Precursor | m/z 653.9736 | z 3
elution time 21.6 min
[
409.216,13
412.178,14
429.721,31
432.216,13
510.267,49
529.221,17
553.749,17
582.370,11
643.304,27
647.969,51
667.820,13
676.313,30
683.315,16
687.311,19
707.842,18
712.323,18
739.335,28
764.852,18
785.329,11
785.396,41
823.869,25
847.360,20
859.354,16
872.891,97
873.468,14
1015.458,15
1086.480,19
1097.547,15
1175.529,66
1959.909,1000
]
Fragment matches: 409.216 [y3]; 432.216 [b4]; 510.267 [y4]; 529.221 [b5-H2O]; 643.304 [y12(2+)]; 647.969 [prec-H2O(3+)]; 764.852 [y14(2+)]; 785.396 [y7]; 872.891 [y16(2+)]; 1015.458 [y9]; 1086.480 [y10]; 1175.529 [b11]; 1959.909 [prec]
Putative peptide: SKTDDQAKADDGFATAYR
ID confidence: fairly high, 90%
PTMs: none | Formula: C82H126N24O32 | Theoretical neutral mass: 1958.8970 Da | Bond coverage: 8 of 17 | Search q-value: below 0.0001

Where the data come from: organism=Flavobacterium johnsoniae. Outer membrane or OMV proteins digested by FASP with trypsin; nanoLC (C18 Aurora 25 cm, 60 min gradient) on timsTOF Pro with DDA-PASEF. Sample details: medium: CYE medium. Protease: trypsin. Measured on timsTOF Pro.